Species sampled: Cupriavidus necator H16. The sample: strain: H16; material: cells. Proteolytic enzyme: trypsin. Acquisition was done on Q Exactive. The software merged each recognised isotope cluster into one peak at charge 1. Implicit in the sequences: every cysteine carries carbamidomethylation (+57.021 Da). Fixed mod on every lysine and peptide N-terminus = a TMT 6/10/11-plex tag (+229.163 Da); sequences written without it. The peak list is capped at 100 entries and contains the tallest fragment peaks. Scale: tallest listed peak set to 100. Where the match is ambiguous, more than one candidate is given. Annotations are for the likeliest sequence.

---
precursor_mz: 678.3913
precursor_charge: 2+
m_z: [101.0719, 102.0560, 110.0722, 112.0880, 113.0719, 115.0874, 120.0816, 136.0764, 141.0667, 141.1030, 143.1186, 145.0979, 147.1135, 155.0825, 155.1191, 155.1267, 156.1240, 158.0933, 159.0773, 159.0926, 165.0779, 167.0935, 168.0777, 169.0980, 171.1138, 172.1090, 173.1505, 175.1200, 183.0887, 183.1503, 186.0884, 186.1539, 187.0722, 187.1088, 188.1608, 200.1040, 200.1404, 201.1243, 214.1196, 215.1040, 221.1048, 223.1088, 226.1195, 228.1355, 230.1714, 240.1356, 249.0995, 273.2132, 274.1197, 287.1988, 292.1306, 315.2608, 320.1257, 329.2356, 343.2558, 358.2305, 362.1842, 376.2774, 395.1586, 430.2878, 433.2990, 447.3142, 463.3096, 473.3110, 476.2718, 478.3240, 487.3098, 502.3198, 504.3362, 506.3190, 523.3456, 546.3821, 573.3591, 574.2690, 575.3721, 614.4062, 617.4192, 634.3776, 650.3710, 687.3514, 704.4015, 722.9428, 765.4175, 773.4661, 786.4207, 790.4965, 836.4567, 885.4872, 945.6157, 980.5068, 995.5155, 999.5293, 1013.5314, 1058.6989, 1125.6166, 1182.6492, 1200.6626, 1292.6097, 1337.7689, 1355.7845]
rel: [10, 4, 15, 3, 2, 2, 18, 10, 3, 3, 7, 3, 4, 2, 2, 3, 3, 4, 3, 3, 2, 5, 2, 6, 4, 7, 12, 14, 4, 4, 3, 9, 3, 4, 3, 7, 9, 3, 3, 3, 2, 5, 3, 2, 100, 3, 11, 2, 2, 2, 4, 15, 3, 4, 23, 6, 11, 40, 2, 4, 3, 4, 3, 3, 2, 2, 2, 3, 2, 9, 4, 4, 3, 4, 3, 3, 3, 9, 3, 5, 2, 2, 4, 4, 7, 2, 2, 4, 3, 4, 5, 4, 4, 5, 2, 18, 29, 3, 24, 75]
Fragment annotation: {"y1+": 376.2774, "y2+": 504.3362, "y3+": 575.3721, "y6+": 1013.5314, "b1+": 343.2558, "b2+": 506.3190, "b3+": 634.3776, "b6+": 980.5068, "y2-NH3+": 487.3098, "y4-H2O+": 704.4015, "a1+": 315.2608, "a2+": 478.3240, "parent+": 1355.7845, "Q immonium": 101.0719, "Y immonium": 136.0764, "cleaved tag": 230.1714}
Putative peptide: LYQM[Oxidation]AQK - secure
Calculated mass: 1354.7685 Da; Error: -0.3 ppm; Matched intensity: 42%; Backbone bonds with an ion: 6 of 6; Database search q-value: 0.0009; From protein: Adenosylhomocysteinase (ahcY, Q0KF25); Location: 204-210; Protein's organism: Cupriavidus necator; Measured neutral mass: 1354.768 Da